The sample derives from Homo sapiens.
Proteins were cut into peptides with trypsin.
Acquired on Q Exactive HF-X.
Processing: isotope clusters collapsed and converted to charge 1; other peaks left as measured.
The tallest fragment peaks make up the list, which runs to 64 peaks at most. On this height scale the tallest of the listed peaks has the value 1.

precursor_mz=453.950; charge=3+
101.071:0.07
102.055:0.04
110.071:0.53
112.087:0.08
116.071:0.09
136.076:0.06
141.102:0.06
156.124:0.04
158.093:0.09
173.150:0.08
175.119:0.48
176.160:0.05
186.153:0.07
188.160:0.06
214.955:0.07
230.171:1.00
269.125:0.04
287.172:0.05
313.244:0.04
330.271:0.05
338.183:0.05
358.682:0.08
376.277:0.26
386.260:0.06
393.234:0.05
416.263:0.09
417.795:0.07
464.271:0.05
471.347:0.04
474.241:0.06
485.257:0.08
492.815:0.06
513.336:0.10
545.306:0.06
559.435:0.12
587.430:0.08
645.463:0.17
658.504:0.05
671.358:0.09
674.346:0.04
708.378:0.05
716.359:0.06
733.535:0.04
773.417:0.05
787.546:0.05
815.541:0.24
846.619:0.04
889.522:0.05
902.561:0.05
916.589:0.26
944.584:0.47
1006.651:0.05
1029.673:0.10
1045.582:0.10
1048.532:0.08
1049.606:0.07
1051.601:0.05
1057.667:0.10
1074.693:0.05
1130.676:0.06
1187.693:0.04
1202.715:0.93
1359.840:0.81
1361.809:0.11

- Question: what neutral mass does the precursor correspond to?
  Mass (neutral) 1358.828 Da, computed as (m/z − 1.00728) × 3.

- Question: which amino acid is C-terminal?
  That is arginine (R).

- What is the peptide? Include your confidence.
  [TMT6plex]-K[TMT6plex]VEELQR
Est. probability: 99%

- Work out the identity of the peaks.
  175.119 -> y1, 416.263 -> y3, 545.306 -> y4, 674.346 -> y5, 773.417 -> y6, 587.430 -> b1, 815.541 -> b3, 944.584 -> b4, 1057.667 -> b5, 158.093 -> y1-NH3, 559.435 -> a1, 658.504 -> a2, 787.546 -> a3, 916.589 -> a4, 1029.673 -> a5, 1359.840 -> p, 101.071 -> imm. Q, 102.055 -> imm. E, 112.087 -> imm. R-NH3, 230.171 -> whole tag

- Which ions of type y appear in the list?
  y1, y3, y4, y5 and y6.

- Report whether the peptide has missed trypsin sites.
  The number of missed sites is 1: after K1.

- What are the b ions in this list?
  b1, b3, b4 and b5.

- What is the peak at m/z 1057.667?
  mz=1057.667; ion=b5; description=the first 5 residues (KVEEL), charge 1+